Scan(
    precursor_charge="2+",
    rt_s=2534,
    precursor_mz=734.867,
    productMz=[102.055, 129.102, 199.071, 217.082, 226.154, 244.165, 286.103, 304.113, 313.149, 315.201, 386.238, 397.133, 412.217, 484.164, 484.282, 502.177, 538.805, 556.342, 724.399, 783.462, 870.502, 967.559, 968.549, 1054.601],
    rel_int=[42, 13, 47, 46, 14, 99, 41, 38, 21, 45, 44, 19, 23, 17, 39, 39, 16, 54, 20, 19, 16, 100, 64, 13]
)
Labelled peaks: imm(E) at 102.06 | y1-H2O at 129.10 | b2 at 199.07 | internal-SE at 217.08 | y2-H2O at 226.15 | y2 at 244.17 | b3 at 286.10 | internal-SSE at 304.11 | internal-PSQ at 313.15 | y3 at 315.20 | y4 at 386.24 | b4-H2O at 397.13 | internal-PSQV at 412.22 | b5-H2O at 484.16 | y10++ at 484.28 | b5 at 502.18 | y6 at 556.34 | y8 at 783.46 | y9 at 870.50 | y10 at 967.56 | y11 at 1054.60
Peptide call: (-17.03)-QSSESPSQVAVAAPK
Confidence: almost certain
Modified residues: cyclisation to pyroglutamate on the N-terminus; Formula: C62H101N17O24; Monoisotopic mass: 1467.7205 Da; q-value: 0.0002

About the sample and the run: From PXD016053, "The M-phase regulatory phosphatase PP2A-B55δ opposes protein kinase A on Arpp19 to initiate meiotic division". The specimen is from Xenopus laevis. The protease used was trypsin. Instrument = Q Exactive Plus.